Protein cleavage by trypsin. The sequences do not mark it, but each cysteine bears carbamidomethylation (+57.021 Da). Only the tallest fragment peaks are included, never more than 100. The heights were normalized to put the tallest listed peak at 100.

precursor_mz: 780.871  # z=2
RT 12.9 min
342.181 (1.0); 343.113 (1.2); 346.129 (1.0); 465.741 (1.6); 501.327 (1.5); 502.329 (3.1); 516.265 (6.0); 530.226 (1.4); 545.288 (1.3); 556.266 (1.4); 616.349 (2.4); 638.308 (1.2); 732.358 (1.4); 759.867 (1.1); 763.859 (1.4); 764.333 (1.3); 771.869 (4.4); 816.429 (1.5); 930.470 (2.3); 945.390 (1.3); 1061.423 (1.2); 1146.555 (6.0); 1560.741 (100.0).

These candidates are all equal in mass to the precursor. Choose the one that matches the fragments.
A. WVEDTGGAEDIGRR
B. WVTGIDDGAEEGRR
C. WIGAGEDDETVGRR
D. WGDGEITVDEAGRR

WVEDTGGAEDIGRR, listed as A. In terms of matched b and y ions, the counts are 10 for A, 1 for B, 0 for C and 0 for D.

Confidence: very high, 99%
Fragment ions: 465.741 is y9++, 501.327 is y4+, 516.265 is y10++, 530.226 is b4+, 616.349 is y5+, 638.308 is y12++, 771.869 is p-H2O++, 816.429 is y7+, 930.470 is y9+, 945.390 is b9+, 1146.555 is y11+, 1560.741 is p+